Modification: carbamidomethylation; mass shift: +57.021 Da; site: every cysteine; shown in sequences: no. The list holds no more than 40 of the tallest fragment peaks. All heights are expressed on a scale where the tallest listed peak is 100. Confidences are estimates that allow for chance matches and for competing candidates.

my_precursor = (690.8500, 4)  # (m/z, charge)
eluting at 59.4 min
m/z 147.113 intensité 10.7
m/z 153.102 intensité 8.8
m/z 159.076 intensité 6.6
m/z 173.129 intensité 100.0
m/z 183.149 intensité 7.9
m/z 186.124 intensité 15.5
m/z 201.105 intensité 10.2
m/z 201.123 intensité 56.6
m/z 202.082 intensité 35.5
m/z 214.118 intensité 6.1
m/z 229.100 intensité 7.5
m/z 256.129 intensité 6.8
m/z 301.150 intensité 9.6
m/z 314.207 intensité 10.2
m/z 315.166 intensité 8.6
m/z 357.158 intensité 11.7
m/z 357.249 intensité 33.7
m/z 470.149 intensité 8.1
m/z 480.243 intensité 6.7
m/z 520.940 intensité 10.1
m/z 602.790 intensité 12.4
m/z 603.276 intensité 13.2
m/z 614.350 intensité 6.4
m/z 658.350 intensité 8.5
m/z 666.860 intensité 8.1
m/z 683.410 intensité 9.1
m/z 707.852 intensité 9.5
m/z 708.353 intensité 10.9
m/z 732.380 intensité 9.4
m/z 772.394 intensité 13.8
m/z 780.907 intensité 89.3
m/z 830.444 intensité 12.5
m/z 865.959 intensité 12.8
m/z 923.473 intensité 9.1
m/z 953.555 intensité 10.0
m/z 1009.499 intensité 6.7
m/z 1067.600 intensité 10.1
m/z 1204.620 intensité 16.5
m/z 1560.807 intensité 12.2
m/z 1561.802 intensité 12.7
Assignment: SLLSNVEGDN(deam)AVPMQHNNRPTQPLK [firm]
Chemical formula: C116H190N36O40S
Calculated mass: 2759.3661 Da
Intensity explained: 84%
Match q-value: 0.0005
Neutral mass: 2759.371 Da
Identified fragments:
147.113: y_1+
173.129: a_2+
186.124: int. NV-CO
201.105: int. PM-CO
201.123: b_2+
202.082: int. SN
214.118: int. NV
229.100: int. PM
301.150: int. SNV
314.207: b_3+
315.166: int. LSN
357.158: int. PMQ
357.249: y_3+
520.940: y_13+++
614.350: b_6+
658.350: y_11-NH3++
666.860: y_11++
683.410: y_6+
732.380: y_12++
772.394: y_13-NH3++
780.907: y_13++
830.444: y_14++
865.959: y_15++
923.473: y_16++
953.555: y_8+
1009.499: y_18++
1067.600: y_9+
1560.807: y_13+
1561.802: y_13+ isotope

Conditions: The sample was obtained from Homo sapiens. The proteins had been digested by trypsin. The instrument was Q Exactive, and the fragmentation method was HCD.